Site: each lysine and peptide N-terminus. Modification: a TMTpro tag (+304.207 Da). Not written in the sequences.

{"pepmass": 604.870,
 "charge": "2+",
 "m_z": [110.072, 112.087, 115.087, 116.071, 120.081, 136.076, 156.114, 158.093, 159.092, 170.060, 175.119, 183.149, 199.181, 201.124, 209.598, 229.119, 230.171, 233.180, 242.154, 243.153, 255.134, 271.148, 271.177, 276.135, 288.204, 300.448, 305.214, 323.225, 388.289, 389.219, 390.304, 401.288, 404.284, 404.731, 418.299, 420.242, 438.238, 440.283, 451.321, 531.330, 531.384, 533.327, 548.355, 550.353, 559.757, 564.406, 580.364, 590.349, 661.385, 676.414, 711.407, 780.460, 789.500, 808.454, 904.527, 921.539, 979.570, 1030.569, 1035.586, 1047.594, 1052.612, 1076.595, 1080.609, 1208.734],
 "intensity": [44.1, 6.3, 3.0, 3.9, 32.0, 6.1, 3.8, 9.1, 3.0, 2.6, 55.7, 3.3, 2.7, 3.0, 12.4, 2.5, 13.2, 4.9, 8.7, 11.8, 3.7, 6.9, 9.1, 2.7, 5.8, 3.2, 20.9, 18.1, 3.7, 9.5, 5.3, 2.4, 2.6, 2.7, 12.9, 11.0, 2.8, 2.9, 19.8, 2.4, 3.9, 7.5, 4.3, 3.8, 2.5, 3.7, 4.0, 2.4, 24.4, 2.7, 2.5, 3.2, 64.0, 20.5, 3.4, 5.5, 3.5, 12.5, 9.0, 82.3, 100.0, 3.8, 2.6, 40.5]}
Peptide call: DLQFLLR
Match confidence: 99%
Competing matches: n/a
Bonds covered: 6 of 6
Source protein: Alpha-1,6-mannosylglycoprotein 6-beta-N-acetylglucosaminyltransferase A (MGAT5, Q09328)
Species: Homo sapiens
Residues the ladder does not order: none
Peak labels: {"y1": 175.119, "y2": 288.204, "y3": 401.288, "y4": 548.355, "y5": 676.414, "y6": 789.500, "b1": 420.242, "b2": 533.327, "b3": 661.385, "b4": 808.454, "b5": 921.539, "y1-17": 158.093, "y2-17": 271.177, "y4-17": 531.330, "a4": 780.460, "p": 1208.734, "internal LQF": 389.219, "imm. R-17": 112.087, "imm. F": 120.081, "cleaved tag": 305.214}

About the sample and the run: The sample was prepared from Homo sapiens. The protease used was trypsin. Spectra from Q Exactive HF-X. Peaks come from MaxQuant's processed lists, in which most multiply charged fragments are given as 1+.